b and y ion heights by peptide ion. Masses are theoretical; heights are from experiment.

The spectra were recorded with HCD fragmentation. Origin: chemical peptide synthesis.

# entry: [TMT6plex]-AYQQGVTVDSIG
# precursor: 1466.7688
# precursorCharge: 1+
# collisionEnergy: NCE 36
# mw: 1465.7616
         m/z    Abundance          Ion
     301.207           60           b1
     464.271           63           b2
     592.329           75           b3
     720.388           60           b4
     777.409          100           b5
     876.478           49           b6
     977.525           29           b7
    1076.594            6           b8
    1191.621           24           b9
    1278.653            6          b10

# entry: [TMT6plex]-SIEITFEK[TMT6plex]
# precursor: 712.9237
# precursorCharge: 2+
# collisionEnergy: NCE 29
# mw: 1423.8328
         m/z    Abundance          Ion
     317.202           52           b1
     376.276          100           y1
     430.286           49           b2
     505.318           27           y2
     559.329           92           b3
     652.387           41           y3
     672.413           81           b4
     753.434           91           y4
     773.461           33           b5
     866.518           43           y5
     920.529           10           b6
     995.561           47           y6
    1049.572           45           b7
    1108.645           18           y7

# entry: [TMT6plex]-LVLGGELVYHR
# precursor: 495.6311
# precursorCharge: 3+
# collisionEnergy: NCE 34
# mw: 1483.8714
         m/z    Abundance          Ion
     156.593            2         y2++
     175.119           22           y1
     238.124            8         y3++
     287.658            9         y4++
     312.178           22           y2
     343.254           19           b1
     344.200            7         y5++
     408.722            1         y6++
     437.233            3         y7++
     442.323           62           b2
     465.743            3         y8++
     475.241          100           y3
     555.407           29           b3
     574.310           75           y4
     612.428           21           b4
     669.450           43           b5
     687.394           29           y5
     798.492           88           b6
     816.436            4           y6
     873.458            4           y7
     911.576           26           b7
     930.479           11           y8
    1010.645            3           b8

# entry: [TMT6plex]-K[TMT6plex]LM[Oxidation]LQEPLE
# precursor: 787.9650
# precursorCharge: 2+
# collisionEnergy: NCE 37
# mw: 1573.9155
         m/z    Abundance          Ion
     148.060           14           y1
     261.145           69           y2
     358.197          100           y3
     480.819           31         b4++
     487.240            4           y4
     544.849           75         b5++
     587.428           55           b1
     609.370           80         b6++
     657.896           27         b7++
     700.512           33           b2
     714.438            6         b8++
     847.548           14           b3
     960.632            8           b4
    1088.690           12           b5
    1217.733           10           b6

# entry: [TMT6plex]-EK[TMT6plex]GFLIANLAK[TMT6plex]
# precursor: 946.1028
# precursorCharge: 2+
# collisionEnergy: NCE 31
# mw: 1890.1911
         m/z    Abundance          Ion
     359.213           16           b1
     376.276          100           y1
     447.313           53           y2
     517.326            5         b5++
     560.397           25           y3
     573.868            7         b6++
     609.387           12         b7++
     666.408           32         b8++
     674.440           35           y4
     716.471           31           b2
     722.950           29         b9++
     745.477           52           y5
     758.469           28        b10++
     767.000           73        y10++
     773.492           29           b3
     858.561           30           y6
     920.561           25           b4
     971.645           24           y7
    1033.645           40           b5
    1118.714           17           y8
    1146.729           52           b6
    1175.735           35           y9
    1217.766           31           b7
    1331.809           36           b8
    1444.893           36           b9
    1515.930           40          b10
    1532.993           18          y10

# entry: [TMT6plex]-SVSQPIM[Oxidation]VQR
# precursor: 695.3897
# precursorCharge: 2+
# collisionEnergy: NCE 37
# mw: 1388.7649
         m/z    Abundance          Ion
     175.119           46           y1
     303.178            5           y2
     317.202           33           b1
     402.246           15           y3
     416.271           22           b2
     503.303           24           b3
     549.281            2           y4
     631.361          100           b4
     728.414            8           b5
     759.418            4           y6
     841.498           23           b6
     974.509            3           y8
     988.534            3           b7

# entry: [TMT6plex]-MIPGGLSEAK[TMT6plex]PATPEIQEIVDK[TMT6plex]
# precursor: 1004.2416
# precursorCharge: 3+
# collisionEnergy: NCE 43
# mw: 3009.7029
         m/z    Abundance          Ion
     361.211          100           b1
     376.276           45           y1
     474.295           39           b2
     491.303           11           y2
     590.371           10           y3
     628.369            2           b4
     685.390            3           b5
     703.455            6           y4
     721.926            6        b10++
     798.474            2           b6
     805.971            1        b12++
     832.498            3           y5
     856.495            2        b13++
     885.507            1           b7
     960.556            3           y6
     969.542           13        b15++
    1014.549            3           b8
    1073.640            2           y7
    1085.586            2           b9
    1220.689            1        y19++
    1299.736            5           y9
    1442.844            1          b10
    1568.873            1          y12

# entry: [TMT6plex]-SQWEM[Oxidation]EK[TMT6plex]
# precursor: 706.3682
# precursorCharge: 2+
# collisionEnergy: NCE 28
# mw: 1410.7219
         m/z    Abundance          Ion
     317.202           37           b1
     376.276           55           y1
     445.261           42           b2
     505.318           14           y2
     631.340          100           b3
     652.354           26           y3
     760.383           37           b4
     781.396           15           y4
     907.418            6           b5
     967.476           16           y5
    1036.461           15           b6
    1095.534           12           y6

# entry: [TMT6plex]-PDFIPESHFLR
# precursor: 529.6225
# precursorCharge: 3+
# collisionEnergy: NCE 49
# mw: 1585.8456
         m/z    Abundance          Ion
     175.119           12           y1
     286.669            3         y4++
     288.203            3           y2
     435.271            7           y3
     442.250          100           b2
     572.330            3           y4
     589.318           22           b3
     659.362            7           y5
     702.402            3           b4
     788.405            4           y6
     885.458            5           y7

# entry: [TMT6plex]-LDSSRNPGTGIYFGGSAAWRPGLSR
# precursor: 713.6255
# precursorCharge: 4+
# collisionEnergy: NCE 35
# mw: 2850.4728
         m/z    Abundance          Ion
     175.119           83           y1
     343.254           17           b1
     394.727           50         b5++
     451.748           50         b6++
     458.281           50           b2
     529.309          100           y5
     607.823           67        y12++
     664.362           83        b11++
     681.357           83        y13++
     745.894           83        b12++
     762.889           67        y14++
     775.064           33       b20+++
     798.740           67       y23+++
     807.415           17       b21+++
     819.431           50        y15++
     847.942           67        y16++
     876.449           17        b15++
     893.128           33       b24+++
     898.466           50        y17++
     919.965           33        b16++
     926.976           17        y18++
     955.484           33        b17++
     975.503           83        y19++
     991.003           33        b18++
    1032.524           33        y20++
    1197.607           33        y23++